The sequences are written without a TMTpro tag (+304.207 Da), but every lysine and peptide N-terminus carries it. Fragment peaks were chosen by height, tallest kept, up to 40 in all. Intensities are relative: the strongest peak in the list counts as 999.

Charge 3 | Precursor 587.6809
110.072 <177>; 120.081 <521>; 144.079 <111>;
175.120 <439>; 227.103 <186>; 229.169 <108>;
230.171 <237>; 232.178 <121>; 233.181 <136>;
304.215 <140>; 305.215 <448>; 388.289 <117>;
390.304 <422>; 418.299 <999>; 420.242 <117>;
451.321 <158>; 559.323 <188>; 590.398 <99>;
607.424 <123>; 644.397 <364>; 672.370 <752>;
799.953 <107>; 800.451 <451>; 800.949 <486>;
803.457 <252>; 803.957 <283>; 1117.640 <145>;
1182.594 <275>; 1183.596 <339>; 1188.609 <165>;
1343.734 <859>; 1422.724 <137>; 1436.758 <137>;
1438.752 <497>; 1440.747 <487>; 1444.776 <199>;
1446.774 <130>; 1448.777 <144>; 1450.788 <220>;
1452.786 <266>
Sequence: LPEFSFEKR [0.98]
Elemental formula: C70[13C]14H131N15[15N]4O21
Explained intensity: 49%
Source protein: Endoplasmic reticulum junction formation protein lunapark (Lnpk, Q7TQ95)
Location: 312-320
Neutral mass: 1760.021 Da
Residues the ladder does not order: P2-E3, F4-E7
Fragment annotation:
- immonium F, 120.08
- y(1), 175.12
- internal PE, 227.10
- y(2)^2, 304.22
- tag ion, 305.22
- a(1), 390.30
- b(1), 418.30
- y(6)^2, 559.32
- y(2)-NH3, 590.40
- y(2), 607.42
- b(3), 644.40
- y(8)^2, 672.37
- y(6), 1117.64
- y(8), 1343.73

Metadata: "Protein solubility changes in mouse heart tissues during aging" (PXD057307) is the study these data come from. Sample from Mus musculus. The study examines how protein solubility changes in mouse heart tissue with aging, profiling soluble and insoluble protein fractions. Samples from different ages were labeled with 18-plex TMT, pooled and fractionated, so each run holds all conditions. Sample conditions: material: heart tissue; fraction: 31. The peptides come from proteins digested with trypsin. Fragment spectra were generated by HCD and measured on Q Exactive HF.